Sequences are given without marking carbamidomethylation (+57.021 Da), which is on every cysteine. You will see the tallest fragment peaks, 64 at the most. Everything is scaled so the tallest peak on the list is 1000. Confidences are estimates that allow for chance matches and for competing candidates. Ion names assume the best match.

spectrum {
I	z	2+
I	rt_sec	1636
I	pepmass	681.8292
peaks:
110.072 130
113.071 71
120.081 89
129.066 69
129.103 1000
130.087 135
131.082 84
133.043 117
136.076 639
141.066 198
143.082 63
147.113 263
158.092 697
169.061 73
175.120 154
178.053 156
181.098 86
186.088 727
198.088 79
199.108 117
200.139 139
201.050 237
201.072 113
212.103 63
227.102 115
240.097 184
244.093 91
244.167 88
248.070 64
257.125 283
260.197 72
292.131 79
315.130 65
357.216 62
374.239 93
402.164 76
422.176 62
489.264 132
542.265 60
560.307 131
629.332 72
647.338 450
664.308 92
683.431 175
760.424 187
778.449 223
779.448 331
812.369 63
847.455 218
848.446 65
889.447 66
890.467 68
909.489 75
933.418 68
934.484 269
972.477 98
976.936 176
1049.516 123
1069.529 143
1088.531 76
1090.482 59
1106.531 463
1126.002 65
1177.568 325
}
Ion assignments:
129.066 → int(AG)
129.103 → y1-H2O
130.087 → y1-NH3
143.082 → int(AA)
147.113 → y1
158.092 → a2
169.061 → b2-NH3
186.088 → b2
240.097 → b3-NH3
244.093 → int(DQ)
257.125 → b3
315.130 → int(ADQ)
357.216 → y3-NH3
374.239 → y3
402.164 → int(SADQ)
489.264 → y4
560.307 → y5
629.332 → y6-H2O
647.338 → y6
760.424 → y7
847.455 → y8
934.484 → y9
1049.516 → y10
1088.531 → y11-H2O
1106.531 → y11
1177.568 → y12
Hits:
#1 NAAGDSSISADQVK (very high)
Formula: C54H91N17O24
Calculated monoisotopic mass: 1361.6423 Da
Intensity explained: 57%
Backbone bonds with an ion: 11 of 13
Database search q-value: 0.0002
From protein: Protein kinase C and casein kinase substrate in neurons protein 1 (GEV33_003044, A0A8J6HSW9)
Protein positions: 173-186
Protein's organism: Tenebrio molitor
Precursor neutral mass: 1361.644 Da
Residues the ladder does not order: N1-A2, Q12-V13

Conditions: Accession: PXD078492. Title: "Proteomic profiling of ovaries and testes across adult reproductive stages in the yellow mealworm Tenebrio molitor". Sample species: Tenebrio molitor. The sample: material: ovary; time: 1 days post-eclosion. enzyme=trypsin. Acquired on Q Exactive HF with HCD.